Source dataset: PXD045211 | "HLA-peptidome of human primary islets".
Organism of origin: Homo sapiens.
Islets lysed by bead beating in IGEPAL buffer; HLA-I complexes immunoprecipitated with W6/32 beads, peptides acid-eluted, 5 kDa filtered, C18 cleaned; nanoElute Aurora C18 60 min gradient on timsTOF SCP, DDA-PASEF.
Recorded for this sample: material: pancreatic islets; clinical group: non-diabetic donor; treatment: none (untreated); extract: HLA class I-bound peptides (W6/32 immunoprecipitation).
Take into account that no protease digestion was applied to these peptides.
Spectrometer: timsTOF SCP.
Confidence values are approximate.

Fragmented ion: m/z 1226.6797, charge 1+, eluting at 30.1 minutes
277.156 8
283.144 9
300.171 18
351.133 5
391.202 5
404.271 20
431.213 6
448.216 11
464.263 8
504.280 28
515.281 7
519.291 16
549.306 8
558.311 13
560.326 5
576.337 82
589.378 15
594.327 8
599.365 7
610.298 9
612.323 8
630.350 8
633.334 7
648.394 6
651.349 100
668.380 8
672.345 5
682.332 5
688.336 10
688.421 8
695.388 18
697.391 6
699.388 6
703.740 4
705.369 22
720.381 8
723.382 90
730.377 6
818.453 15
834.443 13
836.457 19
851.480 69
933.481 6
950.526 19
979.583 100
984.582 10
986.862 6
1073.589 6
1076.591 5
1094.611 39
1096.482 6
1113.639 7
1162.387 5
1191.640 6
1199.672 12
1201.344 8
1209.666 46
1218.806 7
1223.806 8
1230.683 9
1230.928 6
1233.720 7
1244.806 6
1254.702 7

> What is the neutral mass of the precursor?
The calculation (m/z − 1.00728) × 1 returns 1225.672 Da.

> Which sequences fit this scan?
YINGKFKKDN, 90%

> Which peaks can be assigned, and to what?
277.156,b2
300.171,internal NGK
391.202,b3
404.271,internal KFK
448.216,b4
504.280,y4
519.291,internal FKKD
558.311,b5-H2O
576.337,b5
633.334,y5-H2O
651.349,y5
695.388,a6
705.369,b6-H2O
723.382,b6
818.453,y7-H2O
834.443,b7-NH3
836.457,y7
851.480,b7
933.481,y8-NH3
950.526,y8
979.583,b8
1076.591,b9-H2O
1094.611,b9
1209.666,prec-NH3